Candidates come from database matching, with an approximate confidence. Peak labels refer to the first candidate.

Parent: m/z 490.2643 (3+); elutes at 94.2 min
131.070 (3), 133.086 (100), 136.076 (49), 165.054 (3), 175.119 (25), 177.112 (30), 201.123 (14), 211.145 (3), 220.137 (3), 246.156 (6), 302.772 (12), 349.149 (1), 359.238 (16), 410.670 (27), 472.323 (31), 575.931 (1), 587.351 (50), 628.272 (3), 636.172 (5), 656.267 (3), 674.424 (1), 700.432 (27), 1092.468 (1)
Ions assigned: 587.351 y(5), 136.076 Y immonium, 472.323 y(4), 700.432 y(6), 175.119 y(1), 359.238 y(3), 246.156 y(2), 628.272 a(6), 656.267 b(6), 349.149 YGQ internal
Rank 1: SGYGQYLLDILAR (99%)
Modified residues: none
Matched intensity: 51%
Neutral mass: 1467.771 Da
Order not fixed by the main ion series: S1-Y6

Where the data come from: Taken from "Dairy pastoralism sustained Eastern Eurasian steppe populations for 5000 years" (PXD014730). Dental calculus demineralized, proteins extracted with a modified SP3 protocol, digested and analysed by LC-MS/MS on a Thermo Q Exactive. Sample conditions: organism: Homo sapiens (ancient); material: dental calculus; extract: demineralized, SP3 protein extraction. The protease here was trypsin. The instrument in this experiment was Q Exactive.